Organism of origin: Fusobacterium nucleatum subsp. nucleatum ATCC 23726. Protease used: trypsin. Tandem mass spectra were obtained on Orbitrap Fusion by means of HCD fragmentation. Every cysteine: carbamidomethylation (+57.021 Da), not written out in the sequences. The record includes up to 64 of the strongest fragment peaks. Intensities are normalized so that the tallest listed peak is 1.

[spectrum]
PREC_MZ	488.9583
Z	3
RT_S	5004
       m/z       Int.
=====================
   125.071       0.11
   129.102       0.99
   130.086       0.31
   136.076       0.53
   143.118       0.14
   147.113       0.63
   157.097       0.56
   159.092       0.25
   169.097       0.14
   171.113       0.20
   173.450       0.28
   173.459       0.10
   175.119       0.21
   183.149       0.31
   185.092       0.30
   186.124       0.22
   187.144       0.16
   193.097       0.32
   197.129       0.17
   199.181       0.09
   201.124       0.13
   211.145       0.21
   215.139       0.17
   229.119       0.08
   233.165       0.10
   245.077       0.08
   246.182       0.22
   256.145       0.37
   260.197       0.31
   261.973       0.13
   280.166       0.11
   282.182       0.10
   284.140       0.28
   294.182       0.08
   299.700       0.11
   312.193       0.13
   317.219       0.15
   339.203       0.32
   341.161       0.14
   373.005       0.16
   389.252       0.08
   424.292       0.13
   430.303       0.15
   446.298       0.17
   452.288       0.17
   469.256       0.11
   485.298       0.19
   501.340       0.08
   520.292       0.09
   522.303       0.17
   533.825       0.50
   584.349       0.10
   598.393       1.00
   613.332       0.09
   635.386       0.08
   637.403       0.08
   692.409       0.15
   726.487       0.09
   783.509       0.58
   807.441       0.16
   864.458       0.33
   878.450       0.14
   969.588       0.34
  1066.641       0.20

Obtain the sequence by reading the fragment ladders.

The precursor is at m/z 488.9583, its charge is 3+, and its neutral mass is 1463.853 Da.

y ladder from the C-terminus, baseline water + proton = 19.018:
y1 147.113: +128.095 = K
y2 260.197: +113.084 = L/I
y3 317.219: +57.022 = G
y4 430.303: +113.084 = L/I
y5 501.340: +71.037 = A
y6 598.393: +97.053 = P
y7 726.487: +128.094 = K
y8 783.509: +57.022 = G
y9 969.588: +186.079 = W
y10 1066.641: +97.053 = P
What remains between the final y ion and the whole peptide (MH+)? 398.22 = a gap that this step does not resolve

Sequence with mass gaps: <398.22>PWGKPALGLK. Leu and Ile weigh the same, so both are written L.

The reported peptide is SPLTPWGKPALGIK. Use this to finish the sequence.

398.22 Da is SPLT, whose residues add up to 398.217.
Its calculated mass is 1463.850 Da, and the precursor gives 1463.853.

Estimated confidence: confident
Explained peaks: 598.39 [y(6)], 129.10 [y(1)-H2O], 147.11 [y(1)], 783.51 [y(8)], 157.10 [a(2)], 533.83 [y(10)++], 256.15 [int PW-CO], 969.59 [y(9)], 339.20 [int PALG], 130.09 [y(1)-NH3], 260.20 [y(2)], 183.15 [int PL-CO], 185.09 [b(2)], 284.14 [int PW], 159.09 [W immonium], 186.12 [int GK], 211.15 [int PL], 1066.64 [y(10)], 171.11 [int LG], 485.30 [y(9)++], 197.13 [int LT-H2O], 452.29 [int PALGI], 215.14 [int LT], 187.14 [int LT-CO], 430.30 [y(4)], 317.22 [y(3)], 169.10 [int PA], 341.16 [int PWG], 143.12 [int LG-CO], 312.19 [int PLT], 299.70 [y(6)++], 469.26 [int PWGK], 280.17 [b(3)-H2O], 584.35 [y(11)++], 282.18 [int PAL], 726.49 [y(7)], 501.34 [y(5)], 294.18 [int PLT-H2O]